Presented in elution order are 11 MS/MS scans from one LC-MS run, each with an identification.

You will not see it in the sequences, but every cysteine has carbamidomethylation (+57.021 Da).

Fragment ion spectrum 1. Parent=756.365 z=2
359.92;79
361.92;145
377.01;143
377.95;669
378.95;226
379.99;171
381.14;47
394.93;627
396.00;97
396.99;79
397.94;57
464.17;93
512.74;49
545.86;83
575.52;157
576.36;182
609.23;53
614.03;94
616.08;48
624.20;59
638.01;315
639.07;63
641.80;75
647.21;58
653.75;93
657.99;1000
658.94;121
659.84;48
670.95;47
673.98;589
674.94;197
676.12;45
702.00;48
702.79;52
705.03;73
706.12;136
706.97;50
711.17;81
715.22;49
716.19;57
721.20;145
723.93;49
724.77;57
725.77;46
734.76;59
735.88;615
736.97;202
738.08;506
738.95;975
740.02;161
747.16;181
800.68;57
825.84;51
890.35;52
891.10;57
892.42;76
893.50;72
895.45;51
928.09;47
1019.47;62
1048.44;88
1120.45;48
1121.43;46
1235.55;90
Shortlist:
1) LYDTENNVVTESK | probable
Mods: none
What each peak is:
359.92;79 unknown
361.92;145 unknown
377.01;143 unknown
377.95;669 unknown
378.95;226 unknown
379.99;171 unknown
381.14;47 unknown
394.93;627 unknown
396.00;97 unknown
396.99;79 unknown
397.94;57 unknown
464.17;93 y4
512.74;49 unknown
545.86;83 unknown
575.52;157 unknown
576.36;182 unknown
609.23;53 unknown
614.03;94 unknown
616.08;48 unknown
624.20;59 unknown
638.01;315 unknown
639.07;63 unknown
641.80;75 unknown
647.21;58 unknown
653.75;93 unknown
657.99;1000 unknown
658.94;121 unknown
659.84;48 unknown
670.95;47 unknown
673.98;589 unknown
674.94;197 unknown
676.12;45 unknown
702.00;48 unknown
702.79;52 unknown
705.03;73 unknown
706.12;136 unknown
706.97;50 unknown
711.17;81 unknown
715.22;49 unknown
716.19;57 unknown
721.20;145 unknown
723.93;49 unknown
724.77;57 unknown
725.77;46 unknown
734.76;59 unknown
735.88;615 unknown
736.97;202 unknown
738.08;506 unknown
738.95;975 unknown
740.02;161 unknown
747.16;181 parent-H2O^2
800.68;57 unknown
825.84;51 unknown
890.35;52 y8
891.10;57 unknown
892.42;76 unknown
893.50;72 unknown
895.45;51 unknown
928.09;47 unknown
1019.47;62 y9
1048.44;88 b9
1120.45;48 y10
1121.43;46 unknown
1235.55;90 y11

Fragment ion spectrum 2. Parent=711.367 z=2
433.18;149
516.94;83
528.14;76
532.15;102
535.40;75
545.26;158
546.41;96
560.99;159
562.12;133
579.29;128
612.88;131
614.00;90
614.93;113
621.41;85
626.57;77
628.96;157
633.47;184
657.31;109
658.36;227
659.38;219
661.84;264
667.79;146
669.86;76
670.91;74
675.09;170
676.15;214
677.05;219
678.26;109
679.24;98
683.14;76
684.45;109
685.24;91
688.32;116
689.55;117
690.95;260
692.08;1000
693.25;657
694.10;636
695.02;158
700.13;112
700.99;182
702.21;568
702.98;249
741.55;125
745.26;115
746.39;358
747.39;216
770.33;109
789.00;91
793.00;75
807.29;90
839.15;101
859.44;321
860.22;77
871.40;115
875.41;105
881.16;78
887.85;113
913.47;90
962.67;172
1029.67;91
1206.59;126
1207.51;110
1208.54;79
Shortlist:
1) YGTAGLLSPNTEAK | probable
Mods: none
What each peak is:
433.18;149 unknown
516.94;83 unknown
528.14;76 unknown
532.15;102 unknown
535.40;75 a6
545.26;158 b6-H2O or y5-NH3
546.41;96 unknown
560.99;159 unknown
562.12;133 unknown
579.29;128 unknown
612.88;131 unknown
614.00;90 unknown
614.93;113 unknown
621.41;85 unknown
626.57;77 unknown
628.96;157 unknown
633.47;184 unknown
657.31;109 unknown
658.36;227 b7-H2O
659.38;219 unknown
661.84;264 unknown
667.79;146 unknown
669.86;76 unknown
670.91;74 unknown
675.09;170 unknown
676.15;214 unknown
677.05;219 unknown
678.26;109 unknown
679.24;98 unknown
683.14;76 unknown
684.45;109 unknown
685.24;91 unknown
688.32;116 unknown
689.55;117 unknown
690.95;260 unknown
692.08;1000 unknown
693.25;657 unknown
694.10;636 unknown
695.02;158 unknown
700.13;112 unknown
700.99;182 unknown
702.21;568 parent-H2O^2
702.98;249 unknown
741.55;125 unknown
745.26;115 unknown
746.39;358 y7
747.39;216 y7 M+1
770.33;109 unknown
789.00;91 unknown
793.00;75 unknown
807.29;90 unknown
839.15;101 unknown
859.44;321 y8
860.22;77 unknown
871.40;115 unknown
875.41;105 unknown
881.16;78 unknown
887.85;113 unknown
913.47;90 unknown
962.67;172 unknown
1029.67;91 y10
1206.59;126 unknown
1207.51;110 unknown
1208.54;79 unknown

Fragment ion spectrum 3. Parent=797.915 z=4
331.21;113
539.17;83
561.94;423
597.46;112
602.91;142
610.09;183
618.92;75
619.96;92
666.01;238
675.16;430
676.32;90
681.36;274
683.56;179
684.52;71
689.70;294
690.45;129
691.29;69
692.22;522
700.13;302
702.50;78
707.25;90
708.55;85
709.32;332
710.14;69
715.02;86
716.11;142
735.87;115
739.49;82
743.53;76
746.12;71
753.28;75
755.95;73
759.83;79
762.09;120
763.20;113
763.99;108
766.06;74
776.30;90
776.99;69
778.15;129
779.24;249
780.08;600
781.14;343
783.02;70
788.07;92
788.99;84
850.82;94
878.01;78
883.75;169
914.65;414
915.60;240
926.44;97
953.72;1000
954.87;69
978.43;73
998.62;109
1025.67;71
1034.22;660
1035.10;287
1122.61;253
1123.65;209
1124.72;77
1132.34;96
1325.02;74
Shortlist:
1) MRNPDEKPIFIETQQPAAPVQQEPIPSK | probable
Mods: none
What each peak is:
331.21;113 y3
539.17;83 unknown
561.94;423 y10^2
597.46;112 y11^2
602.91;142 unknown
610.09;183 b15^3
618.92;75 unknown
619.96;92 unknown
666.01;238 unknown
675.16;430 unknown
676.32;90 unknown
681.36;274 y13^2
683.56;179 unknown
684.52;71 unknown
689.70;294 unknown
690.45;129 unknown
691.29;69 unknown
692.22;522 unknown
700.13;302 unknown
702.50;78 unknown
707.25;90 unknown
708.55;85 unknown
709.32;332 unknown
710.14;69 unknown
715.02;86 unknown
716.11;142 unknown
735.87;115 b12^2
739.49;82 unknown
743.53;76 b6
746.12;71 unknown
753.28;75 unknown
755.95;73 unknown
759.83;79 unknown
762.09;120 unknown
763.20;113 unknown
763.99;108 unknown
766.06;74 unknown
776.30;90 unknown
776.99;69 unknown
778.15;129 unknown
779.24;249 unknown
780.08;600 unknown
781.14;343 unknown
783.02;70 unknown
788.07;92 unknown
788.99;84 unknown
850.82;94 b14^2 or y16-H2O^2
878.01;78 unknown
883.75;169 b23^3
914.65;414 b15^2
915.60;240 unknown
926.44;97 y8
953.72;1000 b25^3
954.87;69 unknown
978.43;73 unknown
998.62;109 b17^2
1025.67;71 unknown
1034.22;660 b18^2
1035.10;287 unknown
1122.61;253 y10
1123.65;209 y10 M+1
1124.72;77 unknown
1132.34;96 b20^2
1325.02;74 b23^2

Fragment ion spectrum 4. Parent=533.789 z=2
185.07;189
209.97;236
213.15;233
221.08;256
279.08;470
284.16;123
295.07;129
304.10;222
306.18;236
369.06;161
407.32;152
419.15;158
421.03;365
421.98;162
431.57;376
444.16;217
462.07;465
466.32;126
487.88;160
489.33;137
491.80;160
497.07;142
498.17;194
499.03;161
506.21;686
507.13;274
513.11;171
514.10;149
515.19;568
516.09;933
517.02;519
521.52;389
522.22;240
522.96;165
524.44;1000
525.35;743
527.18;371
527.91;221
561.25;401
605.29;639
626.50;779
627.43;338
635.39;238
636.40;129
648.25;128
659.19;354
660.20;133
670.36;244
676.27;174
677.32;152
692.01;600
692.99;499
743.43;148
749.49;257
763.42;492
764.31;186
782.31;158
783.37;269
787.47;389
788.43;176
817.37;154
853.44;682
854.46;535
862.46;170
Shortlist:
1) GFVSAVSIMR | confident
Mods: none
What each peak is:
185.07;189 unknown
209.97;236 unknown
213.15;233 unknown
221.08;256 unknown
279.08;470 unknown
284.16;123 unknown
295.07;129 unknown
304.10;222 b3
306.18;236 y2
369.06;161 unknown
407.32;152 unknown
419.15;158 y3
421.03;365 unknown
421.98;162 unknown
431.57;376 unknown
444.16;217 b5-H2O
462.07;465 b5
466.32;126 unknown
487.88;160 unknown
489.33;137 unknown
491.80;160 unknown
497.07;142 unknown
498.17;194 unknown
499.03;161 unknown
506.21;686 y4
507.13;274 y4 M+1
513.11;171 unknown
514.10;149 unknown
515.19;568 unknown
516.09;933 unknown
517.02;519 unknown
521.52;389 unknown
522.22;240 unknown
522.96;165 unknown
524.44;1000 unknown
525.35;743 unknown
527.18;371 unknown
527.91;221 unknown
561.25;401 b6
605.29;639 y5
626.50;779 unknown
627.43;338 unknown
635.39;238 unknown
636.40;129 unknown
648.25;128 b7
659.19;354 unknown
660.20;133 unknown
670.36;244 unknown
676.27;174 y6
677.32;152 unknown
692.01;600 unknown
692.99;499 unknown
743.43;148 b8-H2O
749.49;257 unknown
763.42;492 y7
764.31;186 y7 M+1
782.31;158 unknown
783.37;269 unknown
787.47;389 unknown
788.43;176 unknown
817.37;154 unknown
853.44;682 unknown
854.46;535 unknown
862.46;170 y8

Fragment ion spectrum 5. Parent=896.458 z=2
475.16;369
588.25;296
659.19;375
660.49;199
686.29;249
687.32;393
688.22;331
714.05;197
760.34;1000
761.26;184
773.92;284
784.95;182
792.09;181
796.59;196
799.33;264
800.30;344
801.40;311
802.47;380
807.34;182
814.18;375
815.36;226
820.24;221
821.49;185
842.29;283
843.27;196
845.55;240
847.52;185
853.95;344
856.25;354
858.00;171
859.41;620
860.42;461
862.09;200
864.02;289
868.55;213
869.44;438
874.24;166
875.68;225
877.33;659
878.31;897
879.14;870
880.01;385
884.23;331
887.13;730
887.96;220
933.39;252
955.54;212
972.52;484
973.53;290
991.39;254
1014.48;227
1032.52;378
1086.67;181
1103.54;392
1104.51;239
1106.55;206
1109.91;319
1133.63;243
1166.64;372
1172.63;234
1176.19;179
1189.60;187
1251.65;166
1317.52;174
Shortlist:
1) SSTDAASSLLVTALNEGR | probable
Mods: none
What each peak is:
475.16;369 y4
588.25;296 y5
659.19;375 y6
660.49;199 unknown
686.29;249 unknown
687.32;393 unknown
688.22;331 unknown
714.05;197 unknown
760.34;1000 y7
761.26;184 y7 M+1
773.92;284 unknown
784.95;182 unknown
792.09;181 unknown
796.59;196 unknown
799.33;264 unknown
800.30;344 unknown
801.40;311 unknown
802.47;380 unknown
807.34;182 unknown
814.18;375 unknown
815.36;226 unknown
820.24;221 b9
821.49;185 unknown
842.29;283 unknown
843.27;196 unknown
845.55;240 unknown
847.52;185 unknown
853.95;344 unknown
856.25;354 unknown
858.00;171 unknown
859.41;620 y8
860.42;461 unknown
862.09;200 unknown
864.02;289 unknown
868.55;213 unknown
869.44;438 unknown
874.24;166 unknown
875.68;225 unknown
877.33;659 unknown
878.31;897 unknown
879.14;870 unknown
880.01;385 unknown
884.23;331 unknown
887.13;730 parent-H2O^2
887.96;220 unknown
933.39;252 b10
955.54;212 unknown
972.52;484 y9
973.53;290 y9 M+1
991.39;254 unknown
1014.48;227 b11-H2O
1032.52;378 b11
1086.67;181 unknown
1103.54;392 unknown
1104.51;239 unknown
1106.55;206 unknown
1109.91;319 unknown
1133.63;243 b12
1166.64;372 unknown
1172.63;234 y11
1176.19;179 unknown
1189.60;187 unknown
1251.65;166 unknown
1317.52;174 b14

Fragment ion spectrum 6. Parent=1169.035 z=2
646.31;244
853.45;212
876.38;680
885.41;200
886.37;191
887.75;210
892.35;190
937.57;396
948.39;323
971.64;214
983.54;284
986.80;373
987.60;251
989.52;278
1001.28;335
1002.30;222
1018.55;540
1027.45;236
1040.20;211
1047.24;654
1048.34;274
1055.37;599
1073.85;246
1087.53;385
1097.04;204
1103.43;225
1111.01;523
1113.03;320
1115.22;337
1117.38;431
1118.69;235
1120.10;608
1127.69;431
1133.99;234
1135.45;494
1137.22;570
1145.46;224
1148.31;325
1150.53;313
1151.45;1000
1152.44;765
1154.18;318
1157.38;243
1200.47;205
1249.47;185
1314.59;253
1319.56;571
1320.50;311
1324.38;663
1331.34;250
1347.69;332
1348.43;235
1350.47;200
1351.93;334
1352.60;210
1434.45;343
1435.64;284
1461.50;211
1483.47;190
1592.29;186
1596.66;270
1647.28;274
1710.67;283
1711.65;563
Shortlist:
1) NLGAGDVNNYAQMIDDAEGLEK | probable
Mods: none
What each peak is:
646.31;244 y6
853.45;212 unknown
876.38;680 y8
885.41;200 unknown
886.37;191 unknown
887.75;210 unknown
892.35;190 unknown
937.57;396 unknown
948.39;323 unknown
971.64;214 unknown
983.54;284 unknown
986.80;373 unknown
987.60;251 unknown
989.52;278 y9
1001.28;335 unknown
1002.30;222 unknown
1018.55;540 b10
1027.45;236 unknown
1040.20;211 unknown
1047.24;654 unknown
1048.34;274 unknown
1055.37;599 y20^2
1073.85;246 unknown
1087.53;385 unknown
1097.04;204 unknown
1103.43;225 unknown
1111.01;523 unknown
1113.03;320 unknown
1115.22;337 unknown
1117.38;431 unknown
1118.69;235 unknown
1120.10;608 unknown
1127.69;431 unknown
1133.99;234 unknown
1135.45;494 unknown
1137.22;570 unknown
1145.46;224 unknown
1148.31;325 unknown
1150.53;313 unknown
1151.45;1000 unknown
1152.44;765 unknown
1154.18;318 unknown
1157.38;243 unknown
1200.47;205 b12-NH3
1249.47;185 unknown
1314.59;253 unknown
1319.56;571 y12
1320.50;311 y12 M+1
1324.38;663 unknown
1331.34;250 unknown
1347.69;332 unknown
1348.43;235 b13
1350.47;200 unknown
1351.93;334 unknown
1352.60;210 unknown
1434.45;343 unknown
1435.64;284 unknown
1461.50;211 b14
1483.47;190 unknown
1592.29;186 unknown
1596.66;270 y14
1647.28;274 unknown
1710.67;283 y15
1711.65;563 unknown

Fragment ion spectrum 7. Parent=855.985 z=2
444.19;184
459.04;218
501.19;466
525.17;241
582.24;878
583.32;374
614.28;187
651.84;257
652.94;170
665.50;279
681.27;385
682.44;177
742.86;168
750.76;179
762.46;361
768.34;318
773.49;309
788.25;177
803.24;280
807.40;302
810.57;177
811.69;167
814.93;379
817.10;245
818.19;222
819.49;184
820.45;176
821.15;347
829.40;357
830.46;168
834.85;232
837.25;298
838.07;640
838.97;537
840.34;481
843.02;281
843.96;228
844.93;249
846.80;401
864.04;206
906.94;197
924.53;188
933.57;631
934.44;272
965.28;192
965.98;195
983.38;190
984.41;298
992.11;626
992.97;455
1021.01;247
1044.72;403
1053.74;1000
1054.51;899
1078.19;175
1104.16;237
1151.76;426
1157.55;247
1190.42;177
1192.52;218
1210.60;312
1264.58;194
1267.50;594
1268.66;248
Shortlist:
1) AAVAVLGDLADTLGPISK | probable
Mods: none
What each peak is:
444.19;184 y4
459.04;218 unknown
501.19;466 y5
525.17;241 b6
582.24;878 b7
583.32;374 b7 M+1
614.28;187 y6
651.84;257 unknown
652.94;170 unknown
665.50;279 unknown
681.27;385 unknown
682.44;177 unknown
742.86;168 unknown
750.76;179 unknown
762.46;361 unknown
768.34;318 unknown
773.49;309 unknown
788.25;177 unknown
803.24;280 unknown
807.40;302 unknown
810.57;177 b9
811.69;167 unknown
814.93;379 unknown
817.10;245 unknown
818.19;222 unknown
819.49;184 unknown
820.45;176 unknown
821.15;347 unknown
829.40;357 unknown
830.46;168 unknown
834.85;232 unknown
837.25;298 unknown
838.07;640 unknown
838.97;537 unknown
840.34;481 unknown
843.02;281 unknown
843.96;228 unknown
844.93;249 unknown
846.80;401 parent-H2O^2
864.04;206 unknown
906.94;197 unknown
924.53;188 unknown
933.57;631 unknown
934.44;272 unknown
965.28;192 unknown
965.98;195 unknown
983.38;190 unknown
984.41;298 unknown
992.11;626 unknown
992.97;455 unknown
1021.01;247 unknown
1044.72;403 unknown
1053.74;1000 unknown
1054.51;899 unknown
1078.19;175 unknown
1104.16;237 unknown
1151.76;426 unknown
1157.55;247 unknown
1190.42;177 unknown
1192.52;218 b13-H2O
1210.60;312 b13
1264.58;194 unknown
1267.50;594 b14
1268.66;248 b14 M+1

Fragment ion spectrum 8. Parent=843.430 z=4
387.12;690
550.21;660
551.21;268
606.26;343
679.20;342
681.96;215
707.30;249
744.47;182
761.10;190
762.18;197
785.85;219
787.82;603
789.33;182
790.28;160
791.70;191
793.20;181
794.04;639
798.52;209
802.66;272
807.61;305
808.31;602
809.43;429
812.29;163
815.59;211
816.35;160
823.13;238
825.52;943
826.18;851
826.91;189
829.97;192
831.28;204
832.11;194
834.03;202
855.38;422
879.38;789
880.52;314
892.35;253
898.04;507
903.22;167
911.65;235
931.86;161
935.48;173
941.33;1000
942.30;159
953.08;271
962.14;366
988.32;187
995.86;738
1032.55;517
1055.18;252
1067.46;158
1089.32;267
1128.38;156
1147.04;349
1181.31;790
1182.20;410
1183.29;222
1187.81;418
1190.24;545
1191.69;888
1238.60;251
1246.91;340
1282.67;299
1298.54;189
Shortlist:
1) VHLVYANVTPEDILLKEELDSLAEEYPDR | probable
Mods: none
What each peak is:
387.12;690 y3
550.21;660 y4
551.21;268 y4 M+1
606.26;343 unknown
679.20;342 y5
681.96;215 unknown
707.30;249 unknown
744.47;182 unknown
761.10;190 unknown
762.18;197 unknown
785.85;219 unknown
787.82;603 unknown
789.33;182 unknown
790.28;160 unknown
791.70;191 unknown
793.20;181 unknown
794.04;639 b21^3
798.52;209 unknown
802.66;272 unknown
807.61;305 unknown
808.31;602 y6
809.43;429 unknown
812.29;163 unknown
815.59;211 unknown
816.35;160 unknown
823.13;238 unknown
825.52;943 unknown
826.18;851 unknown
826.91;189 unknown
829.97;192 unknown
831.28;204 unknown
832.11;194 unknown
834.03;202 unknown
855.38;422 b23^3
879.38;789 y7
880.52;314 y7 M+1
892.35;253 unknown
898.04;507 unknown
903.22;167 unknown
911.65;235 unknown
931.86;161 unknown
935.48;173 unknown
941.33;1000 b25^3
942.30;159 unknown
953.08;271 unknown
962.14;366 unknown
988.32;187 unknown
995.86;738 unknown
1032.55;517 b18^2
1055.18;252 unknown
1067.46;158 unknown
1089.32;267 b19^2
1128.38;156 unknown
1147.04;349 b20^2
1181.31;790 unknown
1182.20;410 unknown
1183.29;222 unknown
1187.81;418 y20^2
1190.24;545 b21^2
1191.69;888 unknown
1238.60;251 unknown
1246.91;340 b22^2
1282.67;299 b23^2
1298.54;189 unknown

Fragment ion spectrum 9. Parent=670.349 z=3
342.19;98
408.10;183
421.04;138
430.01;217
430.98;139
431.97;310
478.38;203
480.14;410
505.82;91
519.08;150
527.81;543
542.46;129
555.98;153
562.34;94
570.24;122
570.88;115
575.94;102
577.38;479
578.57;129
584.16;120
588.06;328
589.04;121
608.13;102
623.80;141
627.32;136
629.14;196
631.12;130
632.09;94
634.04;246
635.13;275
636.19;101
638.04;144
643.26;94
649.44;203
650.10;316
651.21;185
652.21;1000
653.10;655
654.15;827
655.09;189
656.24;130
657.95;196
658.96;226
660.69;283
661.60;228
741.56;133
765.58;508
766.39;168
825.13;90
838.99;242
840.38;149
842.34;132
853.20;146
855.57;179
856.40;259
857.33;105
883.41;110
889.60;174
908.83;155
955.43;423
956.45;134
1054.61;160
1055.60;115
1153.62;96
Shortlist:
1) LLEQGDSVIVVDNFFTGR | confident
Mods: none
What each peak is:
342.19;98 unknown
408.10;183 unknown
421.04;138 unknown
430.01;217 unknown
430.98;139 unknown
431.97;310 unknown
478.38;203 b9^2 or y8^2
480.14;410 y4
505.82;91 unknown
519.08;150 unknown
527.81;543 y9^2 or b10^2
542.46;129 unknown
555.98;153 unknown
562.34;94 unknown
570.24;122 unknown
570.88;115 unknown
575.94;102 unknown
577.38;479 b11^2
578.57;129 unknown
584.16;120 unknown
588.06;328 unknown
589.04;121 unknown
608.13;102 unknown
623.80;141 unknown
627.32;136 y5
629.14;196 unknown
631.12;130 unknown
632.09;94 unknown
634.04;246 y11^2
635.13;275 b12^2
636.19;101 unknown
638.04;144 unknown
643.26;94 unknown
649.44;203 unknown
650.10;316 unknown
651.21;185 unknown
652.21;1000 unknown
653.10;655 unknown
654.15;827 unknown
655.09;189 unknown
656.24;130 unknown
657.95;196 unknown
658.96;226 unknown
660.69;283 unknown
661.60;228 unknown
741.56;133 unknown
765.58;508 b14^2
766.39;168 unknown
825.13;90 unknown
838.99;242 b15^2
840.38;149 unknown
842.34;132 b8
853.20;146 unknown
855.57;179 unknown
856.40;259 y7
857.33;105 y7 M+1
883.41;110 unknown
889.60;174 b16^2
908.83;155 unknown
955.43;423 y8 or b9
956.45;134 unknown
1054.61;160 b10 or y9
1055.60;115 unknown
1153.62;96 b11

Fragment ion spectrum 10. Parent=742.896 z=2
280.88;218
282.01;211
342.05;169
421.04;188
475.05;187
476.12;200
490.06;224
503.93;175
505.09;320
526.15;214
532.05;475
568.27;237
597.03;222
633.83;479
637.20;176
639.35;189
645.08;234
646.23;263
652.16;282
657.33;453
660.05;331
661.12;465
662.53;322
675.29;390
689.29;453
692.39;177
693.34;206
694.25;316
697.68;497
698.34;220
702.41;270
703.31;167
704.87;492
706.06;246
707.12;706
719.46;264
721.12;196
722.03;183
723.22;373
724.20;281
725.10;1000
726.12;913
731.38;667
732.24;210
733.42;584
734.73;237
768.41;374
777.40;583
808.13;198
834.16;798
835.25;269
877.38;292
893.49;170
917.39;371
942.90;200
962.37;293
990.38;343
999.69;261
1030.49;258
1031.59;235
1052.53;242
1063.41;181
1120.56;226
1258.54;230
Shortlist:
1) ILDILDYYLSEK | probable
Mods: none
What each peak is:
280.88;218 unknown
282.01;211 unknown
342.05;169 b3
421.04;188 unknown
475.05;187 unknown
476.12;200 y4
490.06;224 unknown
503.93;175 unknown
505.09;320 unknown
526.15;214 unknown
532.05;475 unknown
568.27;237 b5
597.03;222 unknown
633.83;479 unknown
637.20;176 unknown
639.35;189 y5
645.08;234 unknown
646.23;263 unknown
652.16;282 unknown
657.33;453 unknown
660.05;331 unknown
661.12;465 unknown
662.53;322 unknown
675.29;390 unknown
689.29;453 unknown
692.39;177 unknown
693.34;206 unknown
694.25;316 unknown
697.68;497 unknown
698.34;220 unknown
702.41;270 unknown
703.31;167 unknown
704.87;492 unknown
706.06;246 unknown
707.12;706 unknown
719.46;264 unknown
721.12;196 unknown
722.03;183 unknown
723.22;373 unknown
724.20;281 unknown
725.10;1000 unknown
726.12;913 unknown
731.38;667 unknown
732.24;210 unknown
733.42;584 unknown
734.73;237 unknown
768.41;374 unknown
777.40;583 unknown
808.13;198 unknown
834.16;798 unknown
835.25;269 unknown
877.38;292 unknown
893.49;170 unknown
917.39;371 y7
942.90;200 unknown
962.37;293 unknown
990.38;343 unknown
999.69;261 unknown
1030.49;258 y8
1031.59;235 unknown
1052.53;242 unknown
1063.41;181 unknown
1120.56;226 unknown
1258.54;230 y10

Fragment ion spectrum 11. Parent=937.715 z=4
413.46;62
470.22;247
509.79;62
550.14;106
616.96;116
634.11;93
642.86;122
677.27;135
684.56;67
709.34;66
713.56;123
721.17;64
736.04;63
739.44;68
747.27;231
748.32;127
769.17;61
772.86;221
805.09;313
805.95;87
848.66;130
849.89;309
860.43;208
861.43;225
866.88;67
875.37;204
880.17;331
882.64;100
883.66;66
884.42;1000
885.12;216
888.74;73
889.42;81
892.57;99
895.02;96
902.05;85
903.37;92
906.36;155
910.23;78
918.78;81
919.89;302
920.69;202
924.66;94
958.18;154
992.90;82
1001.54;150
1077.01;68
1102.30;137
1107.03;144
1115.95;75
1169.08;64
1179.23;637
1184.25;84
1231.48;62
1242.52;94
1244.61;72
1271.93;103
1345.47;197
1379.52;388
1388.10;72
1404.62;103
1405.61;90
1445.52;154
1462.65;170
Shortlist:
1) DVPCETDQLSHVYTLIIRPDATYSILIDNEEK | probable
Mods: only the fixed ones
What each peak is:
413.46;62 unknown
470.22;247 unknown
509.79;62 unknown
550.14;106 unknown
616.96;116 unknown
634.11;93 y5
642.86;122 unknown
677.27;135 unknown
684.56;67 unknown
709.34;66 unknown
713.56;123 unknown
721.17;64 unknown
736.04;63 unknown
739.44;68 unknown
747.27;231 y6
748.32;127 y6 M+1
769.17;61 unknown
772.86;221 b13^2
805.09;313 unknown
805.95;87 unknown
848.66;130 unknown
849.89;309 unknown
860.43;208 y7
861.43;225 unknown
866.88;67 unknown
875.37;204 unknown
880.17;331 b15^2
882.64;100 y15^2
883.66;66 unknown
884.42;1000 unknown
885.12;216 unknown
888.74;73 unknown
889.42;81 unknown
892.57;99 unknown
895.02;96 unknown
902.05;85 unknown
903.37;92 unknown
906.36;155 unknown
910.23;78 unknown
918.78;81 unknown
919.89;302 unknown
920.69;202 unknown
924.66;94 unknown
958.18;154 unknown
992.90;82 b17^2
1001.54;150 b26^3
1077.01;68 unknown
1102.30;137 unknown
1107.03;144 unknown
1115.95;75 unknown
1169.08;64 unknown
1179.23;637 unknown
1184.25;84 y20^2
1231.48;62 unknown
1242.52;94 unknown
1244.61;72 unknown
1271.93;103 unknown
1345.47;197 unknown
1379.52;388 b24-H2O^2 or b24-NH3^2
1388.10;72 b24^2
1404.62;103 unknown
1405.61;90 unknown
1445.52;154 unknown
1462.65;170 unknown

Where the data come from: Protease for the digest: trypsin. Acquired with CID fragmentation. Expect fragment mass errors of up to 0.5 m/z.